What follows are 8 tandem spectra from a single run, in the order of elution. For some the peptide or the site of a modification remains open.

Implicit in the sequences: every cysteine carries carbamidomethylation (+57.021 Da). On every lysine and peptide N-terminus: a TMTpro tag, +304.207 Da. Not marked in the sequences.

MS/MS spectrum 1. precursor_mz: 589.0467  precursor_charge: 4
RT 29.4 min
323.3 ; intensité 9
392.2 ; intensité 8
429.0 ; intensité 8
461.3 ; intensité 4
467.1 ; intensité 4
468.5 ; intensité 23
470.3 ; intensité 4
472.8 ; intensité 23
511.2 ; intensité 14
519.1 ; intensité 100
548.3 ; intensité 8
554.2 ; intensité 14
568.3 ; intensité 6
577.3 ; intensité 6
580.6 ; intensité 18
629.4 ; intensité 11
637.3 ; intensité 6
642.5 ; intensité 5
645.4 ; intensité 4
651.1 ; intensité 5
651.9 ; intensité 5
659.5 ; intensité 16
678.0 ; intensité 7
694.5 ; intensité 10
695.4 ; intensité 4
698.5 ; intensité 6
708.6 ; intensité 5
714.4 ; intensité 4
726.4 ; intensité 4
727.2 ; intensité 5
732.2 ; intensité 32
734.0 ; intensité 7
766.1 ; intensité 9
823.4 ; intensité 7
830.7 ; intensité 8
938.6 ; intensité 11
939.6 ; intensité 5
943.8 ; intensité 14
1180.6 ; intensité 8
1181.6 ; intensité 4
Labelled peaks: no assignments
Sequence: unassigned

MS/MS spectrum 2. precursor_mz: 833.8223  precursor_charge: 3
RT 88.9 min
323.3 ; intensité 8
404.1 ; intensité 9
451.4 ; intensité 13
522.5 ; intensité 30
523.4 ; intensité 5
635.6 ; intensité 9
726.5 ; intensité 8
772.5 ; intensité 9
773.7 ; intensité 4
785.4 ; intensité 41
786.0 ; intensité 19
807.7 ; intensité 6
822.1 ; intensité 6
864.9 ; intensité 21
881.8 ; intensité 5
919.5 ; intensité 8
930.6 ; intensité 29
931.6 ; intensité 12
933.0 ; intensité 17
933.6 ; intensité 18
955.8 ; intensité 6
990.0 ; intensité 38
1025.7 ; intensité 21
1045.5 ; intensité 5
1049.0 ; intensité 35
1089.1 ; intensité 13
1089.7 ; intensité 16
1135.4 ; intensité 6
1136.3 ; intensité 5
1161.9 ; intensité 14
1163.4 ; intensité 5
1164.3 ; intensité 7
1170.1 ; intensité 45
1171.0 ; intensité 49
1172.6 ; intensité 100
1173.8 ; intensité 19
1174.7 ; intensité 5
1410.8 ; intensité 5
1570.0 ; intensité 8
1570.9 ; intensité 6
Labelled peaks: no assignments
Sequence: unidentified

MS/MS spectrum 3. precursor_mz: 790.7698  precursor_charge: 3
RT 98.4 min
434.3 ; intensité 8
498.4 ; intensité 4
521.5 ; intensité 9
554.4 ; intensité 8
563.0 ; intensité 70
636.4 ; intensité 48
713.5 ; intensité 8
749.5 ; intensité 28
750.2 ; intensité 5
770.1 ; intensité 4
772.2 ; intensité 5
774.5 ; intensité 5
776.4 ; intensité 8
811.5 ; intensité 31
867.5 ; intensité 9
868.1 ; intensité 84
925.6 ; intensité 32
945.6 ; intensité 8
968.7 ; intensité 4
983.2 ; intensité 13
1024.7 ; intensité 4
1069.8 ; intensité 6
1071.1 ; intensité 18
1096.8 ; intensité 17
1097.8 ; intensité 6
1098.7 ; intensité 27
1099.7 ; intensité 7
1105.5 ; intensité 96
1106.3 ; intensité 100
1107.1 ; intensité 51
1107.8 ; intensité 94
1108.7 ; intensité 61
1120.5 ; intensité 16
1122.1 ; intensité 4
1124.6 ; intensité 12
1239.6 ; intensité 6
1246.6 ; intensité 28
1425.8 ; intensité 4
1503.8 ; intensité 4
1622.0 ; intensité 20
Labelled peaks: no assignments
Sequence: no confident match

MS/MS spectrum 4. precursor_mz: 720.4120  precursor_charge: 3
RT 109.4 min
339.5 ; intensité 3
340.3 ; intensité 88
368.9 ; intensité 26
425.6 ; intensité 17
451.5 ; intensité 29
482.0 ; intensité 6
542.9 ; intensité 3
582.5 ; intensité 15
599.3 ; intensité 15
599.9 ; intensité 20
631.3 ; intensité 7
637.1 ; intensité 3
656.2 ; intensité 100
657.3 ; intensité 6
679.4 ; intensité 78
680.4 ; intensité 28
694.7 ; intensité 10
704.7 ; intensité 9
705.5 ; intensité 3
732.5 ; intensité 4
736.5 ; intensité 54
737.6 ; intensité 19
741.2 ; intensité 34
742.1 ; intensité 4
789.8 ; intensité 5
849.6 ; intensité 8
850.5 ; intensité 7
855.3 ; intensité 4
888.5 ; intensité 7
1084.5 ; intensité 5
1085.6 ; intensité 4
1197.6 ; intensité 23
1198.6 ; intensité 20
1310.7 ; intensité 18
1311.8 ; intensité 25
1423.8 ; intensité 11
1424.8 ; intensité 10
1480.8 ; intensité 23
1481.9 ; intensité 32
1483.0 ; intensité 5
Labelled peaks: no assignments
Sequence: unassigned

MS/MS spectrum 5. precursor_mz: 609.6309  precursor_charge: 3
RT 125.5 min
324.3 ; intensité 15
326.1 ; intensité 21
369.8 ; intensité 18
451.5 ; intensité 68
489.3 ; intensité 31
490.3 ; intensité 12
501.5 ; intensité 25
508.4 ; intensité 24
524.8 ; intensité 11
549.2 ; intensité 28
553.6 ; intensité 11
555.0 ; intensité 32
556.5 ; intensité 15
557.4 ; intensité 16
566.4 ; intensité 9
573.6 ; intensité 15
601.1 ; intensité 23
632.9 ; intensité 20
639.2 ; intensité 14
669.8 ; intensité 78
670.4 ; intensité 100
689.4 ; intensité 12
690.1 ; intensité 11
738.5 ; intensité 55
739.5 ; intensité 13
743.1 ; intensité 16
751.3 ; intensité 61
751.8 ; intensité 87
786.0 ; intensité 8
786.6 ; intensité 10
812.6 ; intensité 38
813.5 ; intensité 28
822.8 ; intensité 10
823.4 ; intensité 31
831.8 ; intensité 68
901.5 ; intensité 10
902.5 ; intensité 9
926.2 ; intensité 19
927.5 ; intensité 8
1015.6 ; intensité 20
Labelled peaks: no assignments
Sequence: no peptide assigned

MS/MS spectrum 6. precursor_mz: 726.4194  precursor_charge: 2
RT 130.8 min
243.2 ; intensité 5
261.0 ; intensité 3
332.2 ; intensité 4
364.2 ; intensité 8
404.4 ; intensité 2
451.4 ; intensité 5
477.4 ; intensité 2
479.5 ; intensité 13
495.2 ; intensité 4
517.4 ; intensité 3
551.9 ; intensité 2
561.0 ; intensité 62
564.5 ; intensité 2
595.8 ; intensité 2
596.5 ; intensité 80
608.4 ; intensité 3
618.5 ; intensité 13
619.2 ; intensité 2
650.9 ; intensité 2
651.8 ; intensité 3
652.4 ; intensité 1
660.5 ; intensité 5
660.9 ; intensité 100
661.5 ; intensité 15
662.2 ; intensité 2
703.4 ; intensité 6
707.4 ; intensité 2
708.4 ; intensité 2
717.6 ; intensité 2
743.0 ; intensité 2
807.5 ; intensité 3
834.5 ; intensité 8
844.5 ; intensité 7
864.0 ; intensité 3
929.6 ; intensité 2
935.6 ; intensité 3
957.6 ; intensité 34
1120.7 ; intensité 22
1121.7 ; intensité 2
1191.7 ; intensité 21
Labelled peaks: no assignments
Sequence: unassigned

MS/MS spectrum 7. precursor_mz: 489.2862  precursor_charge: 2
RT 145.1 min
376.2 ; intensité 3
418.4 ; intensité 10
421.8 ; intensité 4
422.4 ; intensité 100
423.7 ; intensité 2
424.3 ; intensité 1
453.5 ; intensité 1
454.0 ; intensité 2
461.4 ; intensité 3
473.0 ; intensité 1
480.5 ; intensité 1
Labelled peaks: no assignments
Sequence: none found

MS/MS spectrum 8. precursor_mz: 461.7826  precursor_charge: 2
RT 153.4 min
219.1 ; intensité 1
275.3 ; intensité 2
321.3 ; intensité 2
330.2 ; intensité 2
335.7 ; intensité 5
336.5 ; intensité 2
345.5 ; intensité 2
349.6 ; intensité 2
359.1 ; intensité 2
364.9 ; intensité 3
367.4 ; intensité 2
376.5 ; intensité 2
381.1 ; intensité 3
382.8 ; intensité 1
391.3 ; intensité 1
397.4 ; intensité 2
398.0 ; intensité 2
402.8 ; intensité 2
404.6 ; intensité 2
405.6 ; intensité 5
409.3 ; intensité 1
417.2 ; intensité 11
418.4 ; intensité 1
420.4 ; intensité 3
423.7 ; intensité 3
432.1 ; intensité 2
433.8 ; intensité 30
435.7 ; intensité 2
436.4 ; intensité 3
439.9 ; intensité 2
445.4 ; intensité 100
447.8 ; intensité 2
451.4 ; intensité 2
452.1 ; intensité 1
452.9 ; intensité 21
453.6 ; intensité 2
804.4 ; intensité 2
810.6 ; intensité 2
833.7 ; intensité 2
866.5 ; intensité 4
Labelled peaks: no assignments
Sequence: none found

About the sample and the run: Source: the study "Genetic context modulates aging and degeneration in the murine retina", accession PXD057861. Source organism: Mus musculus. Sample conditions: material: retina; mixed conditions: nine mouse strains at 4, 12 and 18 months, both sexes, plus pooled carrier channel. Proteolysis: trypsin. Recorded with CID fragmentation (instrument: Orbitrap Eclipse). Fragment tolerance: 0.5 m/z.